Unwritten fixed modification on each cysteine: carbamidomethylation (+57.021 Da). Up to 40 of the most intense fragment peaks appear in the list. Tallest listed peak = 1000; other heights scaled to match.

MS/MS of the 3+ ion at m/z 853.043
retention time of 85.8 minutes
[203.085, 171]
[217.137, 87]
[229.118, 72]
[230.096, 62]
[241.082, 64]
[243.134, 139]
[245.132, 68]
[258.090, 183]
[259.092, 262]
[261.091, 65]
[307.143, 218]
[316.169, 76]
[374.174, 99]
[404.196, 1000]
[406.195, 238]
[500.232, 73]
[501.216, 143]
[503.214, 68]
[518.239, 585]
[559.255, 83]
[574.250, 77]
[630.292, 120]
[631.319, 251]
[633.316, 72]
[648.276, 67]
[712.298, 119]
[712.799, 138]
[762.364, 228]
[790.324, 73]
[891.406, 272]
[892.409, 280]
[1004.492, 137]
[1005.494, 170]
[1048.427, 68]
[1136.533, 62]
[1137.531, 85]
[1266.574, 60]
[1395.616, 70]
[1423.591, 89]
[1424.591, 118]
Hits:
1. AMIDQACSSTVEEMLEMLNPCK	99%
Elemental formula: C103H173N27O38S5; Theoretical neutral mass: 2556.1038 Da; Share of listed intensity explained: 80%; Bonds covered: 12 of 21; Species: Psylliodes chrysocephalus; Specificity: one end was not made by the enzyme; Stretches of unproven order: A1-M2, D4-Q5, S8-M14, C21-K22
Fragment annotation:
m/z 307.143: y2
m/z 404.196: y3
m/z 518.239: y4
m/z 631.319: y5
m/z 762.364: y6
m/z 891.406: y7
m/z 1004.492: y8
m/z 203.085: b2
m/z 316.169: b3
m/z 559.255: b5
m/z 630.292: b6
m/z 790.324: b7
m/z 500.232: y4-H2O
m/z 501.216: y4-NH3
m/z 217.137: internal MI-CO
m/z 229.118: internal ID
m/z 230.096: internal PC-CO
m/z 241.082: internal EE-H2O
m/z 243.134: internal LE
m/z 245.132: internal MI
m/z 258.090: internal PC
m/z 259.092: internal EE
m/z 261.091: internal EM
m/z 374.174: internal EML
m/z 503.214: internal EEML
m/z 892.409: y7 isotope
m/z 1005.494: y8 isotope

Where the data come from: In terms of species, the sample is from Psylliodes chrysocephalus. Recorded for this sample: material: whole body, adult females (pool of 4). enzyme=trypsin. How were the spectra acquired? On Q Exactive, using HCD.